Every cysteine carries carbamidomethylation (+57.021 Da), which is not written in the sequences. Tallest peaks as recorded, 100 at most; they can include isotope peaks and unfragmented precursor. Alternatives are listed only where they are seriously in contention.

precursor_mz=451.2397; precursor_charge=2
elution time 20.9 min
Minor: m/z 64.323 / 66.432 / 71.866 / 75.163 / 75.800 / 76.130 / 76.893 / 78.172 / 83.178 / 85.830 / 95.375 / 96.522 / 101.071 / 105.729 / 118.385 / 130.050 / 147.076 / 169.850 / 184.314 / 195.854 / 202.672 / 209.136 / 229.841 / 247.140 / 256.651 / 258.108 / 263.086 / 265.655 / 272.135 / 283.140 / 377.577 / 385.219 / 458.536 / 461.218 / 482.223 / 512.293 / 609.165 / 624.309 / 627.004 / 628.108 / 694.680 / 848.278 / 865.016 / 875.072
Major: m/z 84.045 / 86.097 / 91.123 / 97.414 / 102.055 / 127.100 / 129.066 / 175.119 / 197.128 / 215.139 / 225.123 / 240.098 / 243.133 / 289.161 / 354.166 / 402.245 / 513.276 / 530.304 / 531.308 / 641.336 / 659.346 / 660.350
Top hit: ELEQLNR, probability 0.99
Formula: C37H64N12O14 | Calculated mass: 900.4665 Da | Residues whose order the peaks leave open: E1-L2
Fragment ions: 84.05 is immonium E-H2O | 86.10 is immonium L/I | 101.07 is immonium Q | 102.06 is a1 | 175.12 is y1 | 215.14 is a2 | 225.12 is b2-H2O | 240.10 is internal EQ-H2O | 243.13 is b2 | 258.11 is internal EQ | 265.66 is y4^2 | 272.14 is y2-NH3 | 289.16 is y2 | 354.17 is b3-H2O | 385.22 is y3-NH3 | 402.25 is y3 | 482.22 is b4-H2O | 512.29 is y4-H2O | 513.28 is y4-NH3 | 530.30 is y4 | 531.31 is y4 13C | 641.34 is y5-H2O | 659.35 is y5 | 660.35 is y5 13C

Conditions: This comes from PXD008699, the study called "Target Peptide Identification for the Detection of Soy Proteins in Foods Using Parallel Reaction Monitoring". Organism(s): Glycine max. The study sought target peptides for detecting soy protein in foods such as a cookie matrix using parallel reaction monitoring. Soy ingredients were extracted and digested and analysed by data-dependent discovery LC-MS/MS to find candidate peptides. Conditions of this sample: material: seed (soy ingredient); extract: Tris-HCl urea DTT PVPP buffer, tryptic digest. enzyme=trypsin. Which instrument and fragmentation? Q Exactive and HCD.